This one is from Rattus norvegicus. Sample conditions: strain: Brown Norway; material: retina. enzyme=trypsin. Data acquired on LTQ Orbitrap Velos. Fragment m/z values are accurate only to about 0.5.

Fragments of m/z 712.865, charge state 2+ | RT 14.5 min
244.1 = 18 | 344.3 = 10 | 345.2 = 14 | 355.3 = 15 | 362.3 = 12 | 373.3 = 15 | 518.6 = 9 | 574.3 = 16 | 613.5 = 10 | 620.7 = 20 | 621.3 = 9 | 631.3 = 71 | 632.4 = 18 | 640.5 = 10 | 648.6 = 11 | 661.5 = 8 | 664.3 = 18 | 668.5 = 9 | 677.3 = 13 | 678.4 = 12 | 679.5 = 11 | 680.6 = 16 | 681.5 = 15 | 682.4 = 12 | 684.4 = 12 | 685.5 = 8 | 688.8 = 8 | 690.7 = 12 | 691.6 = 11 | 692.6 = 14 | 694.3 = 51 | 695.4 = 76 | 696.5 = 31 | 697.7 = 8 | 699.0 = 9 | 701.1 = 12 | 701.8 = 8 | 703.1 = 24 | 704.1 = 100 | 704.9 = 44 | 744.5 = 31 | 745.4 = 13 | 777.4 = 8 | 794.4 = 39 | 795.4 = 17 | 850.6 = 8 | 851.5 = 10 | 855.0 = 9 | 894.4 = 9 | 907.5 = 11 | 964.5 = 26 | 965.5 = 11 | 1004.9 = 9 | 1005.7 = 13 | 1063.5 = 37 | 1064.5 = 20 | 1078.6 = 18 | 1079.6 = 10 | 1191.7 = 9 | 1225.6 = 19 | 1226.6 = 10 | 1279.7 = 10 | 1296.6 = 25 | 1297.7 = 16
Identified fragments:
362.3: y3 +QSK
574.3: y5 +PD
631.3: y6 +G
744.5: y7 +L
907.5: y8 +Y
964.5: y9 +G
1078.6: y10 +N
1225.6: y11 +F
613.5: y11^2
1296.6: y12 +A
794.4: b7
851.5: b8 +G
1063.5: b10 +PD
1191.7: b11 +Q
344.3: y3-H2O
345.2: y3-NH3
1279.7: y12-NH3
664.3: b6-NH3
777.4: b7-NH3
704.1: parent-H2O^2
632.4: y6 iso1
745.4: y7 iso1
795.4: b7 iso1
965.5: y9 iso1
1064.5: b10 iso1
1079.6: y10 iso1
1226.6: y11 iso1
1297.7: y12 iso1
Putative IDs:
  KAFNGYLGPDQSK, firm, 99%
Modified residues: none
Formula: C64H97N17O20
Intensity explained: 51%
Cleavages seen: 10 of 12
Neutral mass: 1423.715 Da
Order not shown by the fragments: P9-D10, S12-K13